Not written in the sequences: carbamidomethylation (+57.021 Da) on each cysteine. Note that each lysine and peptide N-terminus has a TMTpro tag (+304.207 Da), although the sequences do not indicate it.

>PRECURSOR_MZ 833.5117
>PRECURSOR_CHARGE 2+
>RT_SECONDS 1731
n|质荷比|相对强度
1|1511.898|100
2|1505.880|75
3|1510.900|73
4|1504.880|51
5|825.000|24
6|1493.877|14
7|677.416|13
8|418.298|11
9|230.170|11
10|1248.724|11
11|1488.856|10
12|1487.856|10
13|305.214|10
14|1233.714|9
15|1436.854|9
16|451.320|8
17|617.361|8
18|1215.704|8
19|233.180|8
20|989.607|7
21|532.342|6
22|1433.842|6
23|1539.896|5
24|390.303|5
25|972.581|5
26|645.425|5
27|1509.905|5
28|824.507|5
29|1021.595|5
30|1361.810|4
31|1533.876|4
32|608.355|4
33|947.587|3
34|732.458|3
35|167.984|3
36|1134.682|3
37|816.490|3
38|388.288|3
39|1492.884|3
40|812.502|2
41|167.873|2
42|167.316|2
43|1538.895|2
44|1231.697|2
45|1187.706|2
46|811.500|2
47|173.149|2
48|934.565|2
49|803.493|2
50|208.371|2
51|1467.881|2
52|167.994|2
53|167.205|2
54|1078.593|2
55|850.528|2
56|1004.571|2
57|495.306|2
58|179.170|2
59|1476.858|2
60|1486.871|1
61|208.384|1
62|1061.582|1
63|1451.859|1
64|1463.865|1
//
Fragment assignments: 451.320 is y(1), 677.416 is y(3), 934.565 is y(5), 1021.595 is y(6), 1134.682 is y(7), 1248.724 is y(8), 418.298 is b(1), 532.342 is b(2), 645.425 is b(3), 732.458 is b(4), 989.607 is b(6), 495.306 is b(6)²⁺, 1215.704 is b(8), 608.355 is b(8)²⁺, 1004.571 is y(6)-NH3, 1231.697 is y(8)-NH3, 972.581 is b(6)-NH3, 390.303 is a(1), 1187.706 is a(8), 824.507 is p-H2O²⁺, 825.000 is p-NH3²⁺, 305.214 is intact tag
Rank 1: LNLSTRPEK (prob. 98%)
Modifications: only the fixed ones
Formula: C61[13C]14H130N16[15N]4O21
Theoretical neutral mass: 1665.0070 Da
Precursor mass error: +1.1 ppm
Matched intensity: 24%
Backbone bonds with an ion: 6 of 8
Source protein: Threonine--tRNA ligase 1, cytoplasmic (TARS1, P26639)
Taxon: Homo sapiens
Measured neutral mass: 1665.009 Da
Stretches of unproven order: T5-R6, P7-E8

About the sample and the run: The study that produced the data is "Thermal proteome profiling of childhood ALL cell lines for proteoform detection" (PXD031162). Sample source (organism): Homo sapiens. Experimental condition: material: cells; health: childhood B cell precursor acute lymphoblastic leukemia; extract: soluble protein after heat treatment; fraction: 56. Proteolysis: trypsin. Instrument: Q Exactive HF; fragmentation: HCD.